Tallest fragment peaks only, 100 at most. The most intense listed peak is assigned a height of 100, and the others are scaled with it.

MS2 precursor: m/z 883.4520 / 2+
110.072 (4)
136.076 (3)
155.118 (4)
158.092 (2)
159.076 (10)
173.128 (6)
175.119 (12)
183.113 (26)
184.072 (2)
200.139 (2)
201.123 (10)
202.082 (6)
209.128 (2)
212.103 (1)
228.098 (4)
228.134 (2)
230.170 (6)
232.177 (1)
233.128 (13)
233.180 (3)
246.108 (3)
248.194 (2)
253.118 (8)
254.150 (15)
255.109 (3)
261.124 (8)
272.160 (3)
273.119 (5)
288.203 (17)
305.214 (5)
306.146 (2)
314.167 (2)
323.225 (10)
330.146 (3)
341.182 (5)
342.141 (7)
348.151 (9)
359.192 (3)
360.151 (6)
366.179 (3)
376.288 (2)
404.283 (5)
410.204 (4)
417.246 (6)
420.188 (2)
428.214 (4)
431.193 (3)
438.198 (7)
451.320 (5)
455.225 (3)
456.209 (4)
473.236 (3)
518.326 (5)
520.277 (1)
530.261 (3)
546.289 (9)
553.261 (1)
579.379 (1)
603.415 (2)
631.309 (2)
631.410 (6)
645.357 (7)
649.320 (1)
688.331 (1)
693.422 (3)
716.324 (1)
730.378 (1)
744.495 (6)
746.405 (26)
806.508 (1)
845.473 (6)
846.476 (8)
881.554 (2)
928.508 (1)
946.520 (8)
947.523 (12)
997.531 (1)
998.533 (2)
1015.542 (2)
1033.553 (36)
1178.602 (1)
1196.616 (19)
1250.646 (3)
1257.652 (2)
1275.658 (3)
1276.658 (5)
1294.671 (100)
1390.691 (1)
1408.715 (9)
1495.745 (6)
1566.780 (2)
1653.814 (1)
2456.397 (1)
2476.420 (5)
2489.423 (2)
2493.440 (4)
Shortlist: {"ISASNPYSTVTVEEIR": "near certain"}
PTMs: none | Molecular formula: C76H124N20O28 | Theoretical neutral mass: 1764.8894 Da | Bonds covered: 14 of 15 | Organism: Python bivittatus | Order not shown by the fragments: I1-S2
Assigned peaks: {"y1": 175.119, "y2": 288.203, "y3": 417.246, "y4": 546.289, "y5": 645.357, "y6": 746.405, "y7": 845.473, "y8": 946.520, "y9": 1033.553, "y10": 1196.616, "b2": 201.123, "b3": 272.160, "b4": 359.192, "b5": 473.236, "y1-NH3": 158.092, "y8-H2O": 928.508, "y9-H2O": 1015.542, "y10-H2O": 1178.602, "y11-H2O": 1275.658, "y12-NH3": 1390.691, "b2-H2O": 183.113, "b3-H2O": 254.150, "b4-H2O": 341.182, "b5-H2O": 455.225, "b5-NH3": 456.209, "b6-NH3": 553.261, "b7-NH3": 716.324, "a2": 173.128, "internal-SA": 159.076, "internal-SN-H2O": 184.072, "internal-SN": 202.082, "internal-NP": 212.103, "internal-SAS-H2O": 228.098, "internal-PY-CO": 233.128, "internal-SAS": 246.108, "internal-ASN-H2O": 255.109, "internal-PY": 261.124, "internal-ASN": 273.119, "internal-SASN": 360.151, "internal-PYSTVT": 649.320, "immonium Y": 136.076}

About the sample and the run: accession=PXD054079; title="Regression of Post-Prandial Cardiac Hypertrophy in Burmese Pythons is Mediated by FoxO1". This one is from Python bivittatus. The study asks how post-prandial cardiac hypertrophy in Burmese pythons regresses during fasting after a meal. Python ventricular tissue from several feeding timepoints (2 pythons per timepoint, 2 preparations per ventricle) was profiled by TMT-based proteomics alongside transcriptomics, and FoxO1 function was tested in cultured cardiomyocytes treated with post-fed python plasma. Sample conditions: material: heart ventricle tissue; mixed: pooled feeding timepoints (TMT multiplex). Digestion was done with trypsin. Acquisition instrument: Q Exactive HF-X. Fragments with a clear isotope pattern were recalculated as singly charged ions.